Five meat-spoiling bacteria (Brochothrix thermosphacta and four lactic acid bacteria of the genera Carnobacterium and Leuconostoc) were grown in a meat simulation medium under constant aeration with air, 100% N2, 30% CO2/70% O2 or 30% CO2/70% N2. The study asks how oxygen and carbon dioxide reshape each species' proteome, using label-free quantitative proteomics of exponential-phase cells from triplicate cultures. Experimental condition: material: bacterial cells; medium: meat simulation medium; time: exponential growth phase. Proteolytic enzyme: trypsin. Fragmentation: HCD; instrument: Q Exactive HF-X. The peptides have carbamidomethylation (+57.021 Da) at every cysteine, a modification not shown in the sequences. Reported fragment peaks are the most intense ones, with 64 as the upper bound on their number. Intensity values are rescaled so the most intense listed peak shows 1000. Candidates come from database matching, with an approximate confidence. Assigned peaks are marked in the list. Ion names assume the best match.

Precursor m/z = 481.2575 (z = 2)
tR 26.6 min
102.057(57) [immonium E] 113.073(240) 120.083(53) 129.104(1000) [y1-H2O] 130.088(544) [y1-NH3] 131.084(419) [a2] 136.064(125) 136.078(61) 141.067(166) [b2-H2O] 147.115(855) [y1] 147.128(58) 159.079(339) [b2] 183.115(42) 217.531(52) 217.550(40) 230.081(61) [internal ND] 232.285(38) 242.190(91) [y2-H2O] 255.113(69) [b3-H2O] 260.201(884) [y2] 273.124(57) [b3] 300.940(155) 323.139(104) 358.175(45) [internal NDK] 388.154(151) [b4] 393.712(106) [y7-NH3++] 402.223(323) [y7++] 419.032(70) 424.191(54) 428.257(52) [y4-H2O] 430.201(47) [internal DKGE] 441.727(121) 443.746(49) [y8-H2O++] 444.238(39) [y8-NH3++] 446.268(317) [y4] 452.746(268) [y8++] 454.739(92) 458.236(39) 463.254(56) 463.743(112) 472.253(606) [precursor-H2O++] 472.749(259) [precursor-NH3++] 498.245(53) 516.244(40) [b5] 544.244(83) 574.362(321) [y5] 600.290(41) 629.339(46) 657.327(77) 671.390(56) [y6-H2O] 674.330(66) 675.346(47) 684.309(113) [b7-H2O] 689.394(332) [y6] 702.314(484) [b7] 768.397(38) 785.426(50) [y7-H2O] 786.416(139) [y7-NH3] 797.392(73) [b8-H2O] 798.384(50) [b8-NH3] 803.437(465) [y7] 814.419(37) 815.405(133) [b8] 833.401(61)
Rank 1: GTNDKGELK
Posterior probability: 0.70
Next best: GTNDKGEIK [0.30]
Mass alone cannot separate the I and L versions.
Neutral mass: 960.500 Da